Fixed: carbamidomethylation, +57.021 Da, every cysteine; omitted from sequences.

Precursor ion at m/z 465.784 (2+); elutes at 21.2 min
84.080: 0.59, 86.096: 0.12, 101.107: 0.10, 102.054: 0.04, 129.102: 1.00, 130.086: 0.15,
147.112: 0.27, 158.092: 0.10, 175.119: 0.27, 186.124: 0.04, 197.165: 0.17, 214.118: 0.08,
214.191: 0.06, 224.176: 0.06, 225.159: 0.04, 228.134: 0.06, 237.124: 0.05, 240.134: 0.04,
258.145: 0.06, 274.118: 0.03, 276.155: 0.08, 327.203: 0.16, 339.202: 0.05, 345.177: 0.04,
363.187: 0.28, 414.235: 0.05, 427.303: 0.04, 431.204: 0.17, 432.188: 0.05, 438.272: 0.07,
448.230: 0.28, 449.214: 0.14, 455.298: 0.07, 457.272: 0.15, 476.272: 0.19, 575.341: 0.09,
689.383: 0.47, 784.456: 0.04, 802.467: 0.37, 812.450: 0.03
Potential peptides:
- KINVISEK (firm, 99%)
Modifications: none
Calculated mass: 929.5546 Da
Share of listed intensity explained: 78%
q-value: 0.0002
Cleavage: one end was not made by the enzyme
Order not shown by the fragments: none
Ion assignments:
* 147.112 = y1
* 276.155 = y2
* 363.187 = y3
* 476.272 = y4
* 575.341 = y5
* 689.383 = y6
* 802.467 = y7
* 455.298 = b4
* 784.456 = b7
* 129.102 = y1-H2O
* 130.086 = y1-NH3
* 258.145 = y2-H2O
* 345.177 = y3-H2O
* 224.176 = b2-H2O
* 225.159 = b2-NH3
* 339.202 = b3-NH3
* 438.272 = b4-NH3
* 101.107 = a1
* 214.191 = a2
* 427.303 = a4
* 457.272 = p-NH3 2+
* 186.124 = internal NV-CO
* 214.118 = internal NV
* 228.134 = internal IN
* 327.203 = internal INV
* 414.235 = internal NVIS
* 84.080 = imm(K-NH3)
* 86.096 = imm(L/I)
* 102.054 = imm(E)

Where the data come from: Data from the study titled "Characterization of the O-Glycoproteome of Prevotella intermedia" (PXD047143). The material is from Prevotella intermedia ATCC 25611 = DSM 20706. Recorded for this sample: strain: ATCC 25611. Proteins were subjected to digestion with trypsin. Acquisition was done on Orbitrap Fusion Lumos.